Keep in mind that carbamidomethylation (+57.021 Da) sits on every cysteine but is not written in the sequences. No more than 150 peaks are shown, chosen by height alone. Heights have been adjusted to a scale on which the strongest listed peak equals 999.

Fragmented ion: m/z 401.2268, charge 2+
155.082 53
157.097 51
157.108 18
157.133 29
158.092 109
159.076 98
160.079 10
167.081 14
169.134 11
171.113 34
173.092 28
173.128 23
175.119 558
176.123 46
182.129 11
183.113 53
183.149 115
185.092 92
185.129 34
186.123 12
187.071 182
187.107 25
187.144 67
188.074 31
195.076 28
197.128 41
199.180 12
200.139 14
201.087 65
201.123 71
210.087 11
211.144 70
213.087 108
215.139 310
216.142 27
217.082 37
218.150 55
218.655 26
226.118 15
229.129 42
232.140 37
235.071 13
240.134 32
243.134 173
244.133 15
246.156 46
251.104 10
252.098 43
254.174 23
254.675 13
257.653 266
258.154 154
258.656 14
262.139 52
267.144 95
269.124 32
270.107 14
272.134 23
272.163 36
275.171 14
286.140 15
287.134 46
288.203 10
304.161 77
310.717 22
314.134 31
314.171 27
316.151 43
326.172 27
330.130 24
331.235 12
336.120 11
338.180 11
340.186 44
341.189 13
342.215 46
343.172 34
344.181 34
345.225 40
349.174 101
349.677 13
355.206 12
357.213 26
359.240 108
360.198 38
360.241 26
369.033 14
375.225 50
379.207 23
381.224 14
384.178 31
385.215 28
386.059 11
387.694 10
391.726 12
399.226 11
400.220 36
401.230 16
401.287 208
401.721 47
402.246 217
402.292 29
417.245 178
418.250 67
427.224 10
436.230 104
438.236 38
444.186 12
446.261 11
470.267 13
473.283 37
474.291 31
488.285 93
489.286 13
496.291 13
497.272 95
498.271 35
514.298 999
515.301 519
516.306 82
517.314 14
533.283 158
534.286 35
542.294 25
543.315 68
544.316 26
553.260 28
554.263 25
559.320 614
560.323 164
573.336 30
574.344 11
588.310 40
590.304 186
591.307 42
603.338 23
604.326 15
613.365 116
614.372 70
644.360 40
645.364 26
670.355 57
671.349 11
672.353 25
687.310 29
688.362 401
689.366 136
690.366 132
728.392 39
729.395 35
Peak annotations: 175.119 [y1 +R]; 246.156 [y2 +A]; 359.240 [y3 +L]; 488.285 [y4 +E]; 559.320 [y5 +A]; 688.362 [y6 +E]; 243.134 [b2 +LE]; 314.171 [b3 +A]; 157.108 [y1-H2O]; 158.092 [y1-NH3]; 229.129 [y2-NH3]; 342.215 [y3-NH3]; 470.267 [y4-H2O]; 542.294 [y5-NH3]; 670.355 [y6-H2O]; 215.139 [a2]; 330.130 [internal-EAE]; 176.123 [y1 isotope]; 216.142 [a2 isotope]; 360.241 [y3 isotope]; 489.286 [y4 isotope]; 560.323 [y5 isotope]; 689.366 [y6 isotope]
Interpretation: LEAELAR
Confidence: 0.75
Could also be: IEAELAR - 0.20
These differ only by I and L, which have the same mass.
Precursor neutral mass: 800.439 Da
Likely interfering peptide: ADVPLER (2+), giving 187.071 [b2]; 286.140 [b3]; 304.161 [y2]; 417.245 [y3]; 514.298 [y4]; 613.365 [y5]; 728.392 [y6]

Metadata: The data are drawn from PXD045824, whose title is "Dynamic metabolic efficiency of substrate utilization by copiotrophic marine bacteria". Species listed for the study: Alteromonas macleodii and Ruegeria pomeroyi DSS-3. Experimental condition: strain: DSS-3; material: cells; medium: acetate. Digestion protease: trypsin. The instrument in this experiment was Orbitrap Fusion.